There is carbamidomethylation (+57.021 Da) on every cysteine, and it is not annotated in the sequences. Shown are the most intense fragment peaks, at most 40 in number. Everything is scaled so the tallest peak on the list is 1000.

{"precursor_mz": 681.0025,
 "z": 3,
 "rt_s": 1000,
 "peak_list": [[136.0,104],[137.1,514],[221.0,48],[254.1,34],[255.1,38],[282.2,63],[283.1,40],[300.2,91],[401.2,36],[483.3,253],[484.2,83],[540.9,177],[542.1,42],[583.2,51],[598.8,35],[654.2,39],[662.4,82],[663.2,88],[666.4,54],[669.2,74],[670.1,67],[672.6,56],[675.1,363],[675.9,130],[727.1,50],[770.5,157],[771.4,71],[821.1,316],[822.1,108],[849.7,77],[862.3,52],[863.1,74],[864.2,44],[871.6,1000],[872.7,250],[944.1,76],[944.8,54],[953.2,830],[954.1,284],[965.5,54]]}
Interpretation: K[+8.0142]YTTSEQDDQSATINR[+10.0083]R[+10.0083]
ID confidence: secure, 99%
Modified residues: a heavy SILAC label on K1, a heavy SILAC label on R16 and a heavy SILAC label on R17
Molecular formula: C63[13C]18H133N17[15N]10O33
Calculated monoisotopic mass: 2039.9866 Da
Mass error: -0.5 ppm
Bonds covered: 7 of 16
Protein: General negative regulator of transcription subunit 1 (CDC39, P25655)
Position in protein: 2084-2100
Species: Saccharomyces cerevisiae
Order not fixed by the main ion series: E6-D8, Q10-R17
Peak annotations: 136.0 (imm Y); 282.2 (b2-H2O); 300.2 (b2); 401.2 (b3); 483.3 (y8(2+)); 540.9 (y9(2+)); 662.4 (y11(2+) or y5-NH3); 675.1 (p-H2O(3+)); 727.1 (y12(2+)); 770.5 (y13(2+)); 821.1 (y14(2+)); 871.6 (y15(2+)); 944.1 (y16-H2O(2+)); 953.2 (y16(2+)); 965.5 (y8)

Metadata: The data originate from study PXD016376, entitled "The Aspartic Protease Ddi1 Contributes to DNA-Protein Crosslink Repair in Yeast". Sample source (organism): Saccharomyces cerevisiae. Sample details: material: chromatin fraction. Proteolysis was carried out with trypsin. Instrument: Orbitrap Fusion (fragmentation by HCD). Fragment masses are of low resolution, good to about 0.5 m/z.